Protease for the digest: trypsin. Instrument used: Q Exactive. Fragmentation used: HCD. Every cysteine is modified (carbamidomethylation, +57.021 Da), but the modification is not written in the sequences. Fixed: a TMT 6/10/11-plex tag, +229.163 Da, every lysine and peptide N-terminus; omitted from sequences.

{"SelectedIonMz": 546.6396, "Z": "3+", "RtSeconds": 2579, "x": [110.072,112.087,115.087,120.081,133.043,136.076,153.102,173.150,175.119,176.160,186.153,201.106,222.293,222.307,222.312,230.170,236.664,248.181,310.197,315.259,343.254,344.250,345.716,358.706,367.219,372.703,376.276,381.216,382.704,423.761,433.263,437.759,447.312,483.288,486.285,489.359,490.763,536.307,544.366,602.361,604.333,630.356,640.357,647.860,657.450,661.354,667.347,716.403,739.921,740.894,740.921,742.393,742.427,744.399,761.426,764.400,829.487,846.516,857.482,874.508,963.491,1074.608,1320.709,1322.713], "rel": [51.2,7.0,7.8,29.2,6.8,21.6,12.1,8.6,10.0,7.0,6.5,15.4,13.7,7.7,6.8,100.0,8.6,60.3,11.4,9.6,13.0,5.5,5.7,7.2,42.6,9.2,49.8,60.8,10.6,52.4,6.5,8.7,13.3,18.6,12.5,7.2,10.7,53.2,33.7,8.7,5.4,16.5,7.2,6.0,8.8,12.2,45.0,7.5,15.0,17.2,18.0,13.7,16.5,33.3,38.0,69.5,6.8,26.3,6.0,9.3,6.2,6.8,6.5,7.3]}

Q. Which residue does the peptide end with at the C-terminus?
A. K = lysine.

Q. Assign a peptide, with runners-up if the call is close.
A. RNFNLPMCK
Reliability: high, 99%
Could also be: n/a

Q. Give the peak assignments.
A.
m/z 112.087: Imm-R-NH3
m/z 120.081: Imm-F
m/z 133.043: Imm-C(cam)
m/z 230.170: cleaved tag
m/z 372.703: b4-NH3++
m/z 376.276: y1+
m/z 381.216: b4++
m/z 382.704: y4++
m/z 437.759: b5++
m/z 483.288: b2-NH3+
m/z 486.285: b6++
m/z 536.307: y2+
m/z 630.356: b3-NH3+
m/z 667.347: y3+
m/z 744.399: b4-NH3+
m/z 761.426: b4+
m/z 764.400: y4+
m/z 846.516: a5+
m/z 857.482: b5-NH3+
m/z 874.508: b5+

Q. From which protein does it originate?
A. Succinyl-CoA:3-ketoacid coenzyme A transferase 1, mitochondrial (Oxct1, Q9D0K2), residues 228 to 236.

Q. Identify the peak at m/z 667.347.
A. m/z 667.347 is due to y3+, that is, the last 3 residues (MCK), charge 1+.

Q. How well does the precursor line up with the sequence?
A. Using the theoretical m/z of 546.6389, one obtains an error of +1.4 ppm.